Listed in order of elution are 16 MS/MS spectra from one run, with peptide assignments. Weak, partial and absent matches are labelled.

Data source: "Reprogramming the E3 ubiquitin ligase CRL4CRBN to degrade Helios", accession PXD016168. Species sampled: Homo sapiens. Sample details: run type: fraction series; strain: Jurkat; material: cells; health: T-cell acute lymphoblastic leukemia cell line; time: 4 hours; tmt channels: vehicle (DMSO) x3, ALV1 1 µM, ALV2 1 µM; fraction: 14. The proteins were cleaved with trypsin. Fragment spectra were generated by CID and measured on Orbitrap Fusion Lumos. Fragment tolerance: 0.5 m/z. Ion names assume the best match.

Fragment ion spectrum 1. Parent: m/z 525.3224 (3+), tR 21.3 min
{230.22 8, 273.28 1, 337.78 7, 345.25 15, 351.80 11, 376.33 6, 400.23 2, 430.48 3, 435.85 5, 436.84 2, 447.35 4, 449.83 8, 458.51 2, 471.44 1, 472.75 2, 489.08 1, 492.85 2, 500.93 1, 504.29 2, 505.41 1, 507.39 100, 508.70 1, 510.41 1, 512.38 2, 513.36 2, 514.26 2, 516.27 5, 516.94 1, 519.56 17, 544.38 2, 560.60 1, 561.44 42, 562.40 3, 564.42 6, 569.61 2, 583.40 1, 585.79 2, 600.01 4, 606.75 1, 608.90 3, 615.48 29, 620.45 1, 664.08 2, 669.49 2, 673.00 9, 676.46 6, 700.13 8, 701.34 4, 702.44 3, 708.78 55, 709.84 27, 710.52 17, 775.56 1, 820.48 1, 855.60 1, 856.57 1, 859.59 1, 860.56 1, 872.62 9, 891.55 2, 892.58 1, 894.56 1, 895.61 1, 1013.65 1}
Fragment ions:
| m/z | ion |
|---|---|
| 376.33 | y1+ +K[TMT6plex] |
| 447.35 | y2+ +A |
| 561.44 | y3+ +N |
| 676.46 | y4+ +D |
| 872.62 | y6+ +PV |
| 615.48 | y7++ +K[TMT6plex] |
| 345.25 | b1+ +[TMT6plex]-D |
| 351.80 | b2++ +K[TMT6plex] |
| 449.83 | b4++ +PV |
| 507.39 | b5++ +D |
| 564.42 | b6++ +N |
| 600.01 | b7++ +A |
| 519.56 | p-H2O+++ |
| 562.40 | y3+ isotope |
Peptide: [TMT6plex]-DK[TMT6plex]PVDNAK[TMT6plex]
Confidence: 99%
PTMs: a TMT 6/10/11-plex tag on the N-terminus, a TMT 6/10/11-plex tag on K2 and a TMT 6/10/11-plex tag on K8; Formula: C61[13C]12H123N14[15N]3O20; Precursor error: +0.6 ppm

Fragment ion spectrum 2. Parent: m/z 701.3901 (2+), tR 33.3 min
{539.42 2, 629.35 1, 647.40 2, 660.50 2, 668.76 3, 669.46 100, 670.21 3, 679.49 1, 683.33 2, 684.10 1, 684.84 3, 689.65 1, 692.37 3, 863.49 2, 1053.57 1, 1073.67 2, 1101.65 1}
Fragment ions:
| m/z | ion |
|---|---|
| 539.42 | y5+ |
| 863.49 | b7+ |
| 1073.67 | b9+ +PL |
| 692.37 | p-H2O++ |
Peptide: [TMT6plex]-AAATM[Oxidation]ATPLPGR
Confidence: 90%
PTMs: a TMT 6/10/11-plex tag on the N-terminus and oxidation on M5; Formula: C57[13C]4H105N16[15N]O18S; Precursor error: +0.6 ppm

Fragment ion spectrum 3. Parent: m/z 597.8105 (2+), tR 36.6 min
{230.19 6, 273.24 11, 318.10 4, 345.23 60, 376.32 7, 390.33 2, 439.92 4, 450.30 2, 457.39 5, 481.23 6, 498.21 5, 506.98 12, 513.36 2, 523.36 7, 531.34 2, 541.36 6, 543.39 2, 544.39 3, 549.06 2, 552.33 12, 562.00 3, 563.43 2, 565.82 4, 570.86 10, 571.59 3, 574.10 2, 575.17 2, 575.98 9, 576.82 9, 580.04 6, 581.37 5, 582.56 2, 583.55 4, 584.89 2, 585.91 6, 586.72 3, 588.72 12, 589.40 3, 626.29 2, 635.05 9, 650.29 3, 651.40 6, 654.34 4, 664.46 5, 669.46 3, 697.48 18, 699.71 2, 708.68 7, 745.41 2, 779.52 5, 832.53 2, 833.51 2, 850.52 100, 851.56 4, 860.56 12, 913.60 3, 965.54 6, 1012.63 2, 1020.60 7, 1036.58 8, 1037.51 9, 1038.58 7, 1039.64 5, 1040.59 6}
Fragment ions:
| m/z | ion |
|---|---|
| 498.21 | y3+ +YC[Carbamidomethyl]R |
| 654.34 | y5+ +GV |
| 850.52 | y7+ +PV |
| 345.23 | b1+ +[TMT6plex]-D |
| 541.36 | b3+ +PV |
| 697.48 | b5+ +GV |
| 860.56 | b6+ +Y |
| 1020.60 | b7+ +C[Carbamidomethyl] |
| 481.23 | y3-NH3+ |
| 833.51 | y7-NH3+ |
| 523.36 | b3-H2O+ |
| 513.36 | a3+ |
| 669.46 | a5+ |
| 588.72 | p-H2O++ |
| 851.56 | y7+ isotope |
Peptide: [TMT6plex]-DPVGVYC[Carbamidomethyl]R
Confidence: 98%
PTMs: a TMT 6/10/11-plex tag on the N-terminus and carbamidomethylation on C7; Formula: C49[13C]4H84N13[15N]O15S; Precursor error: -0.1 ppm

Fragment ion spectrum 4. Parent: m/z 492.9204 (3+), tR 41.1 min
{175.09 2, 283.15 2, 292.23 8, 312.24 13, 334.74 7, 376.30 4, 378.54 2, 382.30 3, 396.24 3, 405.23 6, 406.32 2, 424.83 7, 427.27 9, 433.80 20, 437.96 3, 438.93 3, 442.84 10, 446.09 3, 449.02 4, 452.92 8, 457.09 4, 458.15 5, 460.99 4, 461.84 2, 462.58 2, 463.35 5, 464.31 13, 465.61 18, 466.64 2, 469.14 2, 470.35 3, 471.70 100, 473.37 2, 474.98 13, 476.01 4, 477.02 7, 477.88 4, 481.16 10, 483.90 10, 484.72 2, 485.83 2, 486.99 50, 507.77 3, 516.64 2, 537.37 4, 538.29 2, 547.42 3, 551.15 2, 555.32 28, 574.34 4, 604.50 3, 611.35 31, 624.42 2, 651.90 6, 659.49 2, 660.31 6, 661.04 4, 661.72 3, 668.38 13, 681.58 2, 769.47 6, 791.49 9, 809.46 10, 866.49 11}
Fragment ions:
| m/z | ion |
|---|---|
| 175.09 | y1+ +R |
| 312.24 | y2+ +H |
| 427.27 | y3+ +D |
| 555.32 | y4+ +Q |
| 668.38 | y5+ +L |
| 334.74 | y5++ |
| 769.47 | y6+ +T |
| 866.49 | y7+ +P |
| 433.80 | y7++ |
| 464.31 | b2+ +[TMT6plex]-M[Oxidation]S |
| 611.35 | b3+ +F |
| 809.46 | b5+ +PT |
| 405.23 | b5++ |
| 651.90 | b9++ |
| 791.49 | b5-H2O+ |
| 452.92 | b6-H2O++ |
| 486.99 | p-H2O+++ |
Peptide: [TMT6plex]-M[Oxidation]SFPTLQDHR
Confidence: 99%
PTMs: a TMT 6/10/11-plex tag on the N-terminus and oxidation on M1; Formula: C61[13C]4H102N17[15N]O19S; Precursor error: -0.0 ppm

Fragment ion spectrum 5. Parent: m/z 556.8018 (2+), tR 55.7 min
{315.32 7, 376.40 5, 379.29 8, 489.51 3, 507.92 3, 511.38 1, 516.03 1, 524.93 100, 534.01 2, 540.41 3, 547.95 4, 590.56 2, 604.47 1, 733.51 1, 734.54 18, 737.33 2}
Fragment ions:
| m/z | ion |
|---|---|
| 379.29 | y3+ +GM[Oxidation]R |
| 734.54 | b4+ |
| 547.95 | p-H2O++ |
Peptide: [TMT6plex]-YLLDGM[Oxidation]R
Confidence: 60%

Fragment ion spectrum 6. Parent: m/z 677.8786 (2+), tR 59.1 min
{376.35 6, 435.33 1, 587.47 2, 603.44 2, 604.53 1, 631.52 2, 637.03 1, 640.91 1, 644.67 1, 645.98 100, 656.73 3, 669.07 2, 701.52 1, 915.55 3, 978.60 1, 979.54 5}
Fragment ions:
| m/z | ion |
|---|---|
| 376.35 | y1+ +K[TMT6plex] |
| 979.54 | b6+ |
| 669.07 | p-H2O++ |
Peptide: [TMT6plex]-M[Oxidation]C[Carbamidomethyl]TLIDK[TMT6plex]
Confidence: 90%
PTMs: a TMT 6/10/11-plex tag on the N-terminus, oxidation on M1, carbamidomethylation on C2 and a TMT 6/10/11-plex tag on K7; Formula: C52[13C]8H105N11[15N]2O17S2; Precursor error: +1.8 ppm

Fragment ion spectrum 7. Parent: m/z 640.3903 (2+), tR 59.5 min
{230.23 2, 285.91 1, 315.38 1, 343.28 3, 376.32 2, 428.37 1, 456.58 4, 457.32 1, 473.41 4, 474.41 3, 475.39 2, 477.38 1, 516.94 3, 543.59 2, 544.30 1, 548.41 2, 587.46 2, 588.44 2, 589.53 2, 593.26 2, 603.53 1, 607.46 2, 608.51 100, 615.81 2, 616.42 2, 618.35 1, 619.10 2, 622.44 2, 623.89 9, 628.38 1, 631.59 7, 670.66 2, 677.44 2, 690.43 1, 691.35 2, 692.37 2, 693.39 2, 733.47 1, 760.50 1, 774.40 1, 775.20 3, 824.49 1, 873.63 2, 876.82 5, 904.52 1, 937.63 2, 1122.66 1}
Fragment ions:
| m/z | ion |
|---|---|
| 376.32 | y1+ +K[TMT6plex] |
| 477.38 | y2+ +T |
| 548.41 | y3+ +A |
| 677.44 | y4+ +E |
| 937.63 | y6+ +IM[Oxidation] |
| 343.28 | b1+ +[TMT6plex]-I |
| 456.58 | b2+ +I |
| 904.52 | b6+ |
| 631.59 | p-H2O++ |
Peptide: [TMT6plex]-IIM[Oxidation]EATK[TMT6plex]
Confidence: 90%
PTMs: a TMT 6/10/11-plex tag on the N-terminus, oxidation on M3 and a TMT 6/10/11-plex tag on K7; Formula: C51[13C]8H104N10[15N]2O16S; Precursor error: +2.9 ppm

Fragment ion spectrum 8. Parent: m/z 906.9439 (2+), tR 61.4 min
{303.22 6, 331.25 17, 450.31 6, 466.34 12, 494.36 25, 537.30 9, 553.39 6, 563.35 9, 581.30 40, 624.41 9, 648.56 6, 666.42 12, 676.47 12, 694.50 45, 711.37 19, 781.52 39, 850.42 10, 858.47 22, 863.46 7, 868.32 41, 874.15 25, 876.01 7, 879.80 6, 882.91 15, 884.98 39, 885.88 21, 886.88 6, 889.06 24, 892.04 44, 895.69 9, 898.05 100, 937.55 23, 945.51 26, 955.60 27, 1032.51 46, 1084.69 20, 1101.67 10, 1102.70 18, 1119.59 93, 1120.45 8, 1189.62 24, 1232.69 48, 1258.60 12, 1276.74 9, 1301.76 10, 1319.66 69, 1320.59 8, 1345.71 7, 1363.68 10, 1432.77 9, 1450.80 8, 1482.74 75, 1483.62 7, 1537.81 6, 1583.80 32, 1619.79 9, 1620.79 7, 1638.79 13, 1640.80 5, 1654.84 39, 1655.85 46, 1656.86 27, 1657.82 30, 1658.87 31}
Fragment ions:
| m/z | ion |
|---|---|
| 450.31 | y4+ |
| 537.30 | y5+ +S |
| 624.41 | y6+ +S |
| 711.37 | y7+ +S |
| 858.47 | y8+ +F |
| 945.51 | y9+ +S |
| 1032.51 | y10+ +S |
| 1119.59 | y11+ +S |
| 1232.69 | y12+ +L |
| 1319.66 | y13+ +S |
| 1482.74 | y14+ +Y |
| 331.25 | b1+ +[TMT6plex]-T |
| 494.36 | b2+ +Y |
| 581.30 | b3+ +S |
| 694.50 | b4+ +L |
| 781.52 | b5+ +S |
| 955.60 | b7+ +SS |
| 1102.70 | b8+ +F |
| 1189.62 | b9+ +S |
| 1276.74 | b10+ +S |
| 1363.68 | b11+ +S |
| 1450.80 | b12+ +S |
| 1537.81 | b13+ +S |
| 1638.79 | b14+ +T |
| 1301.76 | y13-H2O+ |
| 563.35 | b3-H2O+ |
| 676.47 | b4-H2O+ |
| 850.42 | b6-H2O+ |
| 937.55 | b7-H2O+ |
| 1084.69 | b8-H2O+ |
| 1258.60 | b10-H2O+ |
| 1345.71 | b11-H2O+ |
| 1432.77 | b12-H2O+ |
| 303.22 | a1+ |
| 466.34 | a2+ |
| 553.39 | a3+ |
| 666.42 | a4+ |
| 898.05 | p-H2O++ |
| 1120.45 | y11+ isotope |
| 1320.59 | y13+ isotope |
| 1483.62 | y14+ isotope |
Peptide: [TMT6plex]-TYSLSSSFSSSSSTR
Confidence: 99%
PTMs: a TMT 6/10/11-plex tag on the N-terminus; Formula: C73[13C]4H122N19[15N]O30; Precursor error: -0.4 ppm

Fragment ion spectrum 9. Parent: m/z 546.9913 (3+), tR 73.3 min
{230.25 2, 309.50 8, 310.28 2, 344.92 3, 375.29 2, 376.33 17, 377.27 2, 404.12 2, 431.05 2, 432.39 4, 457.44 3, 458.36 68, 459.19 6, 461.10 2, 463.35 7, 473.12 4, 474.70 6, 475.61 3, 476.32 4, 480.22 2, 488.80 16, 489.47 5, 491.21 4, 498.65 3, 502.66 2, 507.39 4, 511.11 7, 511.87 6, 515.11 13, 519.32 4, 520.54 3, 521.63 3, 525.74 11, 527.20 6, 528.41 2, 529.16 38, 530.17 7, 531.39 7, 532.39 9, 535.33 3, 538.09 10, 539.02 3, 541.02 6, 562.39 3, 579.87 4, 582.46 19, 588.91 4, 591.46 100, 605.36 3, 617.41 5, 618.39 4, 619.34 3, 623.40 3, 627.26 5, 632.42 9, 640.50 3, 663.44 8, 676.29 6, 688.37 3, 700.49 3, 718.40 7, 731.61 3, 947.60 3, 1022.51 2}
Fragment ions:
| m/z | ion |
|---|---|
| 376.33 | y1+ +K[TMT6plex] |
| 463.35 | y2+ +S |
| 663.44 | y4+ +LS |
| 947.60 | y8+ |
| 591.46 | y10++ +PH |
| 458.36 | b2+ +[TMT6plex]-LD |
| 488.80 | b8++ |
| 588.91 | b10++ +LS |
| 632.42 | b11++ +S |
| 532.39 | y3-H2O+ |
| 582.46 | y10-H2O++ |
| 377.27 | y1+ isotope |
| 459.19 | b2+ isotope |
Peptide: [TMT6plex]-LDPHGGGLLSSK[TMT6plex]
Confidence: 99%
PTMs: a TMT 6/10/11-plex tag on the N-terminus and a TMT 6/10/11-plex tag on K12; Formula: C67[13C]8H125N17[15N]2O21; Precursor error: +0.9 ppm

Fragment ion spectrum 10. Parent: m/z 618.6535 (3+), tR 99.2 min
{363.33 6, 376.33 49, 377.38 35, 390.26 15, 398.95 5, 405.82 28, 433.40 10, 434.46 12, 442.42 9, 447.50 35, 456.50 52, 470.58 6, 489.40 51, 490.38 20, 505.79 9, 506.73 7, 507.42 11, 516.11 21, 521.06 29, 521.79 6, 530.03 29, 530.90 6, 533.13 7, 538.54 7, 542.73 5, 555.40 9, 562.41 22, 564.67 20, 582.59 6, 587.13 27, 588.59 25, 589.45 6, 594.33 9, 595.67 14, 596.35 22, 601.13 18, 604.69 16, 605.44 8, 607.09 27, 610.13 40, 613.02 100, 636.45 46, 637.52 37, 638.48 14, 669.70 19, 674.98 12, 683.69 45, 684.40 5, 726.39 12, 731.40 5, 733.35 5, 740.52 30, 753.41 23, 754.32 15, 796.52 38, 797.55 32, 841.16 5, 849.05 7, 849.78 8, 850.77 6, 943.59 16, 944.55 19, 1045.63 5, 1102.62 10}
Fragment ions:
| m/z | ion |
|---|---|
| 376.33 | y1+ +K[TMT6plex] |
| 489.40 | y2+ +L |
| 636.45 | y3+ +F |
| 796.52 | y4+ +C[Carbamidomethyl] |
| 398.95 | y4++ |
| 943.59 | y5+ +F |
| 684.40 | y9++ |
| 390.26 | b1+ +[TMT6plex]-C[Carbamidomethyl] |
| 753.41 | b4+ +PEH |
| 405.82 | b5++ +G |
| 456.50 | b6++ +T |
| 530.03 | b7++ +F |
| 610.13 | b8++ +C[Carbamidomethyl] |
| 683.69 | b9++ +F |
| 447.50 | b6-H2O++ |
| 613.02 | p-H2O+++ |
| 490.38 | y2+ isotope |
Peptide: [TMT6plex]-C[Carbamidomethyl]PEHGTFC[Carbamidomethyl]FLK[TMT6plex]
Confidence: 99%
PTMs: a TMT 6/10/11-plex tag on the N-terminus, carbamidomethylation on C1, carbamidomethylation on C8 and a TMT 6/10/11-plex tag on K11; Formula: C78[13C]8H130N18[15N]2O21S2; Precursor error: +0.9 ppm

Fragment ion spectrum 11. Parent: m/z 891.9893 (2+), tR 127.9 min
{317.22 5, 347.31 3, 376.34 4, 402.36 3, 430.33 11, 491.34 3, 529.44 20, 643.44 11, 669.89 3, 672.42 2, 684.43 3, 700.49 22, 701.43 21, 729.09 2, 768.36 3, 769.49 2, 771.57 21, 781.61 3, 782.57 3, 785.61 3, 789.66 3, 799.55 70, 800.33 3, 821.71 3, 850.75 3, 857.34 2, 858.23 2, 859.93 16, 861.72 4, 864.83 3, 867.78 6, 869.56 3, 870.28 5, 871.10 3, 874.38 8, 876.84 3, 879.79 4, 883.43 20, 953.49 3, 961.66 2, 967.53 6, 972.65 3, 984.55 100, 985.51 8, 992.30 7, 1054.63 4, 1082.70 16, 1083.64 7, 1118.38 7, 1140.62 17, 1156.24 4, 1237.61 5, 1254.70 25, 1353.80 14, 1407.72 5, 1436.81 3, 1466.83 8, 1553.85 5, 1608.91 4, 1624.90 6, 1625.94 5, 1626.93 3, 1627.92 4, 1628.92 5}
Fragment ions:
| m/z | ion |
|---|---|
| 347.31 | y3+ +ATR |
| 701.43 | y6+ +PQE |
| 984.55 | y8+ +PW |
| 1140.62 | y10+ +GV |
| 1254.70 | y11+ +N |
| 1353.80 | y12+ +V |
| 1466.83 | y13+ +L |
| 317.22 | b1+ +[TMT6plex]-S |
| 430.33 | b2+ +L |
| 529.44 | b3+ +V |
| 643.44 | b4+ +N |
| 700.49 | b5+ +G |
| 799.55 | b6+ +V |
| 1082.70 | b8+ +PW |
| 1436.81 | b11+ +PQE |
| 1608.91 | b13+ +AT |
| 684.43 | y6-NH3+ |
| 869.56 | y7-H2O+ |
| 967.53 | y8-NH3+ |
| 1237.61 | y11-NH3+ |
| 781.61 | b6-H2O+ |
| 782.57 | b6-NH3+ |
| 402.36 | a2+ |
| 672.42 | a5+ |
| 771.57 | a6+ |
| 985.51 | y8+ isotope |
Peptide: [TMT6plex]-SLVNGVPWPQEATR
Confidence: 99%
PTMs: a TMT 6/10/11-plex tag on the N-terminus; Formula: C77[13C]4H128N21[15N]O23; Precursor error: +0.7 ppm

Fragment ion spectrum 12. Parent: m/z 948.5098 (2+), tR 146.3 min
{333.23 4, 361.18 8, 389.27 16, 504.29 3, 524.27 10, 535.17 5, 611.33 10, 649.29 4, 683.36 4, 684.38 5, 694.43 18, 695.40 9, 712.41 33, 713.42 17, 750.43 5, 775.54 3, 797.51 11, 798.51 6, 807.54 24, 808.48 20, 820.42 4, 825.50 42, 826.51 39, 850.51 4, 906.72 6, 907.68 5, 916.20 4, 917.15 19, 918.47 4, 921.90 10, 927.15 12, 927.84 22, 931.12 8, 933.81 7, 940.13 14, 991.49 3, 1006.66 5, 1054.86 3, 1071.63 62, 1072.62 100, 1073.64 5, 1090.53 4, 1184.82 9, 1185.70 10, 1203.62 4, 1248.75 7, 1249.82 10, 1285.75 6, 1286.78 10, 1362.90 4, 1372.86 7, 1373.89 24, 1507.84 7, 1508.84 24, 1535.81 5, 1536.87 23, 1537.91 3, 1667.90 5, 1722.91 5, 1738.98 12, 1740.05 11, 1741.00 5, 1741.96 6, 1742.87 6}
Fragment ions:
| m/z | ion |
|---|---|
| 389.27 | y3+ +LTR |
| 504.29 | y4+ +D |
| 775.54 | y7+ +SAL |
| 1071.63 | y10+ +PQA |
| 1184.82 | y11+ +I |
| 1285.75 | y12+ +T |
| 1372.86 | y13+ +S |
| 1535.81 | y14+ +Y |
| 361.18 | b1+ +[TMT6plex]-M |
| 524.27 | b2+ +Y |
| 611.33 | b3+ +S |
| 712.41 | b4+ +T |
| 825.50 | b5+ +I |
| 1507.84 | b12+ |
| 694.43 | b4-H2O+ |
| 807.54 | b5-H2O+ |
| 333.23 | a1+ |
| 684.38 | a4+ |
| 797.51 | a5+ |
| 695.40 | b4-H2O+ isotope |
| 713.42 | b4+ isotope |
Peptide: [TMT6plex]-MYSTIPQASALDLTR
Confidence: 99%
PTMs: a TMT 6/10/11-plex tag on the N-terminus; Formula: C80[13C]4H139N20[15N]O26S; Precursor error: +1.3 ppm

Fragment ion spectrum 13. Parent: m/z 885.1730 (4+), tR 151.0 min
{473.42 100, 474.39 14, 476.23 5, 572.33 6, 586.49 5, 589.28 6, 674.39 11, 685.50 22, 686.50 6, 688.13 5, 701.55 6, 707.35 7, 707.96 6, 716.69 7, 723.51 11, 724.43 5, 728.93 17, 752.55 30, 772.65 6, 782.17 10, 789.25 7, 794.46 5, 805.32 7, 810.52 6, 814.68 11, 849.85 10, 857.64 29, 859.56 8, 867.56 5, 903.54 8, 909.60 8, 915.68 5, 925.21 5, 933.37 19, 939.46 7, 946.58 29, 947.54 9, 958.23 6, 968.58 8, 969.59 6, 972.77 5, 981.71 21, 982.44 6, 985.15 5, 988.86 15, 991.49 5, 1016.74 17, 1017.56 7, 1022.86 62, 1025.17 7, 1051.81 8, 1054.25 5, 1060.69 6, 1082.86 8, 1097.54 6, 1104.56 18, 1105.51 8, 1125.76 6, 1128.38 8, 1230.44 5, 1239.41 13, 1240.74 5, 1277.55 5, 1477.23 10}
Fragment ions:
| m/z | ion |
|---|---|
| 473.42 | y2+ +PK[TMT6plex] |
| 586.49 | y3+ +I |
| 701.55 | y4+ +D |
| 988.86 | y16++ |
| 1054.25 | y17++ +M |
| 1082.86 | y18++ +G |
| 572.33 | b3+ +[TMT6plex]-ENV |
| 685.50 | b4+ +I |
| 772.65 | b5+ +S |
| 859.56 | b6+ +S |
| 946.58 | b7+ +S |
| 782.17 | b13++ |
| 810.52 | b14++ +G |
| 867.56 | b15++ +N |
| 925.21 | b16++ +D |
| 981.71 | b17++ +I |
| 1025.17 | b18++ +S |
| 1060.69 | b19++ +A |
| 1022.86 | b27+++ |
| 1051.81 | b19-H2O++ |
| 1239.41 | b22++ or y21-H2O++ |
| 474.39 | y2+ isotope |
| 686.50 | b4+ isotope |
| 947.54 | b7+ isotope |
Peptide: [TMT6plex]-ENVISSSPEDSGMGNDISAEDIC[Carbamidomethyl]AEDIPK[TMT6plex]
Confidence: 90%
PTMs: a TMT 6/10/11-plex tag on the N-terminus, carbamidomethylation on C23 and a TMT 6/10/11-plex tag on K29; Formula: C140[13C]8H239N35[15N]2O58S2; Precursor error: +2.5 ppm

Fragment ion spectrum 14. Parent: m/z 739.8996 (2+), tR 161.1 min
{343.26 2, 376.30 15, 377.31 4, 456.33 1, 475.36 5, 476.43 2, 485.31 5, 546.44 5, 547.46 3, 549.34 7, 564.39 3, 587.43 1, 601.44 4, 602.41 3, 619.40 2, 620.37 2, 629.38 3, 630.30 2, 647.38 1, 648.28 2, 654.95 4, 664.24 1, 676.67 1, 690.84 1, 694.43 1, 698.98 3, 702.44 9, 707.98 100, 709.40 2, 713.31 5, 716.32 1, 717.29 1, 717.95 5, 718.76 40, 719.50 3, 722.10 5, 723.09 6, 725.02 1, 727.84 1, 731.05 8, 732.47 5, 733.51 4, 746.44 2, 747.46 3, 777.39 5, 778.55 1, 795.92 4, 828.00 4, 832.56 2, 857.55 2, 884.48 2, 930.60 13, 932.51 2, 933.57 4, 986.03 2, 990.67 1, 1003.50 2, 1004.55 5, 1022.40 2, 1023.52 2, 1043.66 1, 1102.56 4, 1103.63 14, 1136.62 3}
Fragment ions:
| m/z | ion |
|---|---|
| 549.34 | y4+ |
| 777.39 | y6+ +LD |
| 1136.62 | y9+ +LMD |
| 702.44 | b4+ |
| 930.60 | b6+ +LD |
| 731.05 | p-H2O++ |
| 778.55 | y6+ isotope |
Peptide: [TMT6plex]-LLMDLDINM[Oxidation]R
Confidence: 90%
PTMs: a TMT 6/10/11-plex tag on the N-terminus and oxidation on M9; Formula: C60[13C]4H112N15[15N]O19S2; Precursor error: +0.7 ppm

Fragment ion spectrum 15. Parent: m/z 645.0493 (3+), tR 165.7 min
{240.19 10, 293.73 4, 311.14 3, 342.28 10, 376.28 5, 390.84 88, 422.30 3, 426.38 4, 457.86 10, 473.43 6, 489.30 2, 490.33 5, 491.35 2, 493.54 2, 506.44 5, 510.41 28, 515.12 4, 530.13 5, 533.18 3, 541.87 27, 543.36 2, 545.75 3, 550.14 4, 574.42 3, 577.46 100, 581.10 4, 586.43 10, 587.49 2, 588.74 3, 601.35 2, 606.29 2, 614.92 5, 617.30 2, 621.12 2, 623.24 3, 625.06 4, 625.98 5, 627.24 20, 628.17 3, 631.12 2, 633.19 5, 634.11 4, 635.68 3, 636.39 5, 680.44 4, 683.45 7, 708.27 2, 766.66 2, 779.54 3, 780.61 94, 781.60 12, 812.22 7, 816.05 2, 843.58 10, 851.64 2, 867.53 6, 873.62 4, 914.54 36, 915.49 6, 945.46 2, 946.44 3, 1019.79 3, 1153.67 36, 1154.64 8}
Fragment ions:
| m/z | ion |
|---|---|
| 376.28 | y1+ +K[TMT6plex] |
| 586.43 | y3+ +PL |
| 293.73 | y3++ |
| 683.45 | y4+ +P |
| 342.28 | y4++ |
| 780.61 | y5+ +P |
| 390.84 | y5++ |
| 851.64 | y6+ +A |
| 1019.79 | y8+ +PA |
| 510.41 | y8++ |
| 843.58 | b6+ |
| 914.54 | b7+ +A |
| 457.86 | b7++ |
| 506.44 | b8++ +P |
| 541.87 | b9++ +A |
| 1153.67 | b10+ +A |
| 577.46 | b10++ |
| 625.98 | b11++ +P |
| 587.49 | y3+ isotope |
| 781.60 | y5+ isotope |
| 915.49 | b7+ isotope |
| 1154.64 | b10+ isotope |
Peptide: [TMT6plex]-EGALGWAPAAPPPLK[TMT6plex]
Confidence: 99%
PTMs: a TMT 6/10/11-plex tag on the N-terminus and a TMT 6/10/11-plex tag on K15; Formula: C86[13C]8H147N19[15N]2O22; Precursor error: +1.1 ppm

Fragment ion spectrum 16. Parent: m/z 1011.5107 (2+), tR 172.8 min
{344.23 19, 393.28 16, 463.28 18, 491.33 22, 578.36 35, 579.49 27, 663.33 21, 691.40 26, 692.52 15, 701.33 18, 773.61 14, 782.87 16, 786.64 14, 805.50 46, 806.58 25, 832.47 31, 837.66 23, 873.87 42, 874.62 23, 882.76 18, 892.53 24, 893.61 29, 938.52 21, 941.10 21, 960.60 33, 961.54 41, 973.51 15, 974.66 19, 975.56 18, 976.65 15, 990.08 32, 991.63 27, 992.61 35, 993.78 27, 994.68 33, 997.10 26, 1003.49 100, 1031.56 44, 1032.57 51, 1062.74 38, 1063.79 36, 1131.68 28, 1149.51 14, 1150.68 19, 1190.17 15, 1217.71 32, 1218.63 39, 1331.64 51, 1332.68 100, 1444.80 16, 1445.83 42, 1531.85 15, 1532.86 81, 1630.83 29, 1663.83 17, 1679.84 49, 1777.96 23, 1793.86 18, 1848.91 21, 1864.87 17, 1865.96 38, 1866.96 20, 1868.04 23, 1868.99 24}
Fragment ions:
| m/z | ion |
|---|---|
| 393.28 | y3+ +FAR |
| 960.60 | y8+ |
| 1031.56 | y9+ +A |
| 1217.71 | y11+ +SV |
| 1331.64 | y12+ +N |
| 1444.80 | y13+ +I |
| 1531.85 | y14+ +S |
| 344.23 | b1+ +[TMT6plex]-N |
| 491.33 | b2+ +F |
| 578.36 | b3+ +S |
| 691.40 | b4+ +I |
| 805.50 | b5+ +N |
| 892.53 | b6+ +S |
| 991.63 | b7+ +V |
| 1062.74 | b8+ +A |
| 1149.51 | b9+ +S |
| 973.51 | b7-H2O+ |
| 974.66 | b7-NH3+ |
| 1131.68 | b9-H2O+ |
| 463.28 | a2+ |
| 1003.49 | p-NH3++ |
| 692.52 | b4+ isotope |
| 806.58 | b5+ isotope |
Peptide: [TMT6plex]-NFSINSVASTYSEFAR
Confidence: 99%
PTMs: a TMT 6/10/11-plex tag on the N-terminus; Formula: C87[13C]4H137N22[15N]O29; Precursor error: +0.6 ppm